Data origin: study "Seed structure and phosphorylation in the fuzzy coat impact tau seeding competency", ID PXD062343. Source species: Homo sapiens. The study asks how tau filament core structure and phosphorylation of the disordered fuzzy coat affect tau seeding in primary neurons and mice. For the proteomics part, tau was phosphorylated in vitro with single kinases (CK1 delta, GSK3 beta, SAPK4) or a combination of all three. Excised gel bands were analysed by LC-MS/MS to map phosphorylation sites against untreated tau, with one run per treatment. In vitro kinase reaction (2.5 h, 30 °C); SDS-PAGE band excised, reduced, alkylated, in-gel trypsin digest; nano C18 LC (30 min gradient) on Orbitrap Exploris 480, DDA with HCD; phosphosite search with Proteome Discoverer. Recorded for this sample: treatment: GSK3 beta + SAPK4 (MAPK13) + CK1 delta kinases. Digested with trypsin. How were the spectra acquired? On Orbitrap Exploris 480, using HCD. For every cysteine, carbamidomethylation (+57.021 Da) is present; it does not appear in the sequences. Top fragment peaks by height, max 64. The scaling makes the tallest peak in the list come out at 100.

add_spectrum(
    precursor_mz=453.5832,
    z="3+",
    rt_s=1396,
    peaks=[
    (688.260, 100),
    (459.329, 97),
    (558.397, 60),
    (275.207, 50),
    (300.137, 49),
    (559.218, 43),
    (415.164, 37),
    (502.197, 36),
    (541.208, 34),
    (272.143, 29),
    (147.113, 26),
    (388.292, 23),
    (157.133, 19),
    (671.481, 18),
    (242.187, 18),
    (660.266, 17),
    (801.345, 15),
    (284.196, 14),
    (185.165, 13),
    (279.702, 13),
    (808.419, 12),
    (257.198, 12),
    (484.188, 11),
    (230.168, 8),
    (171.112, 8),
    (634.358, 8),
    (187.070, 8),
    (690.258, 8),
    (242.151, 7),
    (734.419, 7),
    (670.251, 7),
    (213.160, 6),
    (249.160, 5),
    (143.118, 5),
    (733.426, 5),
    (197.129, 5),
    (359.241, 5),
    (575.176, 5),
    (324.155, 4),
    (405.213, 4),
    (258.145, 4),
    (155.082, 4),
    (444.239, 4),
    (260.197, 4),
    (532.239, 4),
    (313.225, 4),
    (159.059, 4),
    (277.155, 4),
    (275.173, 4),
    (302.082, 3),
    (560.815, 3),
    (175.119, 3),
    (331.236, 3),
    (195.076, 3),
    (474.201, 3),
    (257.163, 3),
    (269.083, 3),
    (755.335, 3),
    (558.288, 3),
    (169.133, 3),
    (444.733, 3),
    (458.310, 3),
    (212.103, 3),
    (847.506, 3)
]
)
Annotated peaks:
688.260,b(6)
459.329,y(4)
558.397,y(5)
275.207,y(2)
300.137,b(2)
559.218,b(5)
415.164,b(3)
502.197,b(4)
541.208,b(5)-H2O
272.143,a(2)
147.113,y(1)
388.292,y(3)
671.481,y(6)
242.187,internal IK
660.266,a(6)
801.345,b(7)
284.196,internal LVA
185.165,internal LV-CO
279.702,y(5)++
257.198,y(2)-H2O
484.188,b(4)-H2O
230.168,y(4)++
171.112,internal VA
187.070,internal GE
670.251,b(6)-H2O
213.160,internal LV
143.118,internal VA-CO
313.225,internal AIK
474.201,a(4)
Peptide call: (+26.02)-LCDSGELVAIKK (high, 90%)
Mods: an acetaldehyde adduct on the N-terminus
Calculated mass: 1357.7275 Da
Share of listed intensity explained: 82%
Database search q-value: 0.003
Observed mass: 1357.728 Da
Order taken from the database: L1-C2